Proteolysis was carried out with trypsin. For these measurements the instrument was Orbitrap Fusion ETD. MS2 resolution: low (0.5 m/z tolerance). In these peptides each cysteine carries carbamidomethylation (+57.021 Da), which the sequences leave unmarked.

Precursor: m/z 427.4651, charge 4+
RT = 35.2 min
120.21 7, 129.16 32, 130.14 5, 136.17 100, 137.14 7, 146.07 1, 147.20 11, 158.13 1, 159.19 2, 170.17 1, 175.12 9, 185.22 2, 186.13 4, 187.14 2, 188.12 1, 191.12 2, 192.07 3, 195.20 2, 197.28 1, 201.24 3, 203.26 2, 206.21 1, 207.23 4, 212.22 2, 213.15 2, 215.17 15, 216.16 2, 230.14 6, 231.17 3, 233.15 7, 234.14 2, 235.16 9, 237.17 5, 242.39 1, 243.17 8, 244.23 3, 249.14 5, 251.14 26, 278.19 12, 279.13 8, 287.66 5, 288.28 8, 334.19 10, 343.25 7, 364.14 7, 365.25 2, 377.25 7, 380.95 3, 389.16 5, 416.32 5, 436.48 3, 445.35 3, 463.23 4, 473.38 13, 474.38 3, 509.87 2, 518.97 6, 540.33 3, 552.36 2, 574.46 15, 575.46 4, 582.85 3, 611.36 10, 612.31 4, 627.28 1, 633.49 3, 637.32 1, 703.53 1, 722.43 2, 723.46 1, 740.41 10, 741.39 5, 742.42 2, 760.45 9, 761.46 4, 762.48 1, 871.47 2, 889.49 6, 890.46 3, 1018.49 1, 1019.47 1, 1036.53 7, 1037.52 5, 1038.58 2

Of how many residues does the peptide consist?
14 amino acid residues.

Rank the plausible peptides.
YDYTKFEGETGKIR
ID confidence: confident

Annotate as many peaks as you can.
ion	m/z
immonium F	120.21
immonium Y	136.17
y1	175.12
y4 2+	237.17
a2	251.14
y2	288.28
y7 2+	380.95
y3	416.32
y8 2+	445.35
y4	473.38
y9 2+	518.97
y5	574.46
y5 13C	575.46
y10 2+	582.85
y11 2+	633.49
y7	760.45
y7 13C	761.46
y8-H2O	871.47
y8	889.49
y8 13C	890.46
y9	1036.53
y9 13C	1037.52

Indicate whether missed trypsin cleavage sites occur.
Uncut after K5 and K12; total 2.

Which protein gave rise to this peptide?
Enolase (eno, A0A1G5J9T9, Flavobacterium anhuiense), residues 254 to 267.

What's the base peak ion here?
That peak, m/z 136.17, is immonium Y: the immonium ion of tyrosine.